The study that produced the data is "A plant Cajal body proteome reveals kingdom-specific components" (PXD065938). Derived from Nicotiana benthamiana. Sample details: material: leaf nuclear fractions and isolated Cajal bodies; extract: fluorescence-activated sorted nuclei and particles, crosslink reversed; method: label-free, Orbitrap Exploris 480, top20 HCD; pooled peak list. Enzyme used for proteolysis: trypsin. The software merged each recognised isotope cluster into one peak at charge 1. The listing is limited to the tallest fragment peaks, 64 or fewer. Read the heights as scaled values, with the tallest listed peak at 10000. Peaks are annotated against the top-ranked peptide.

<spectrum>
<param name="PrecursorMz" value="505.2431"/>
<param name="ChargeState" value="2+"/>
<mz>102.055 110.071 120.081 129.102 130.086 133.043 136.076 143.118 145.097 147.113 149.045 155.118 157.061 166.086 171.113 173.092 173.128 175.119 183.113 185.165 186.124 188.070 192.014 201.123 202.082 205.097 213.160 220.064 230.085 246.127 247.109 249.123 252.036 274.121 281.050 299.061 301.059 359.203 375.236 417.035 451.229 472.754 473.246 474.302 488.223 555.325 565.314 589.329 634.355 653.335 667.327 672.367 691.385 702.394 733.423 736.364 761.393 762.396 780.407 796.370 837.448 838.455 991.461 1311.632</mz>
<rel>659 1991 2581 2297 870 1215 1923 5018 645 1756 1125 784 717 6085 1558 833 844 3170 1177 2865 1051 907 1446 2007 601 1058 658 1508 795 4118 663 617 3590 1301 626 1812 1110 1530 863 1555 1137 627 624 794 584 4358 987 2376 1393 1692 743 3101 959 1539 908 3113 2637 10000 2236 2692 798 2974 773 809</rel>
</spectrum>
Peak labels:
- 175.12: y1 +R
- 375.24: y3 +LS
- 474.30: y4 +V
- 589.33: y5 +D
- 736.36: y6 +M[Oxidation]
- 274.12: b2 +C[Carbamidomethyl]L
- 672.37: y6-CH4SO
- 133.04: a1
- 246.13: a2
- 473.25: parent-CH4SO++
Peptide call: C[Carbamidomethyl]LM[Oxidation]DVLSR (very likely)
Modifications: carbamidomethylation on C1 and oxidation on M3; Calculated monoisotopic mass: 1008.4732 Da; Precursor mass error: -1.6 ppm; Share of listed intensity explained: 18%; Bond coverage: 5 of 7; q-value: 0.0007; Neutral mass: 1008.472 Da; Residues whose order the peaks leave open: C1-L2, L6-S7